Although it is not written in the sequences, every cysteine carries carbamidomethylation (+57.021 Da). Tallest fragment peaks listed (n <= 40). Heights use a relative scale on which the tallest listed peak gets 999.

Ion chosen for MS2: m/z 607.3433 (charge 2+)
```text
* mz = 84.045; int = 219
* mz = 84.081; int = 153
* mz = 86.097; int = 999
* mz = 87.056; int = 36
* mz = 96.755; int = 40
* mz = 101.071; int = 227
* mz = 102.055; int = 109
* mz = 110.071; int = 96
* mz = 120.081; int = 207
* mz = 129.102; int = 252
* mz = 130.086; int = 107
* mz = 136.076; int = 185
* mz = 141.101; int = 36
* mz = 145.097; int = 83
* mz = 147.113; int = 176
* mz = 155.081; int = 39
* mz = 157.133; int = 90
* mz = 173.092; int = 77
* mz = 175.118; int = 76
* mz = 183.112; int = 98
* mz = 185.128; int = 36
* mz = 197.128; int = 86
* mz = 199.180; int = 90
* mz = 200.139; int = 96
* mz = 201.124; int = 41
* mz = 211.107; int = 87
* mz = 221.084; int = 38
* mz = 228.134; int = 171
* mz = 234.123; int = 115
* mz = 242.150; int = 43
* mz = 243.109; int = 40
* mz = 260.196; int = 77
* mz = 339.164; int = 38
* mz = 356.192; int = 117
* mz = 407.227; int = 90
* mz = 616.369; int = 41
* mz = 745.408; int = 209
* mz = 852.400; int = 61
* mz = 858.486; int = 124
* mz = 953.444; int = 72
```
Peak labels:
* 147.113 = y(1) +K
* 260.196 = y(2) +L
* 616.369 = y(5) +DIQ
* 745.408 = y(6) +E
* 858.486 = y(7) +I
* 228.134 = b(2) +LN
* 356.192 = b(3) +Q
* 129.102 = y(1)-H2O
* 130.086 = y(1)-NH3
* 211.107 = b(2)-NH3
* 339.164 = b(3)-NH3
* 200.139 = a(2)
* 242.150 = int(QI)
* 243.109 = int(NQ)
* 84.045 = imm. E-H2O
* 84.081 = imm. K-NH3
* 86.097 = imm. L/I
* 87.056 = imm. N
* 101.071 = imm. Q
* 102.055 = imm. E
What it could be: {"LNQIEDIQLK": "confident"}
Formula: C53H92N14O18; Explained intensity: 67%; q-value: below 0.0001; Precursor neutral mass: 1212.672 Da; Order not shown by the fragments: L1-N2, D6-Q8

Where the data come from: Species of origin: Trichoplax sp. H2. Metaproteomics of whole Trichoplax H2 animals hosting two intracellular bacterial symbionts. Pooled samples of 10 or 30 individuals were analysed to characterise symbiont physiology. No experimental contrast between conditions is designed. Conditions of this sample: material: whole animals. Digestion of the proteins employed trypsin. Spectra were recorded on Q Exactive using HCD fragmentation.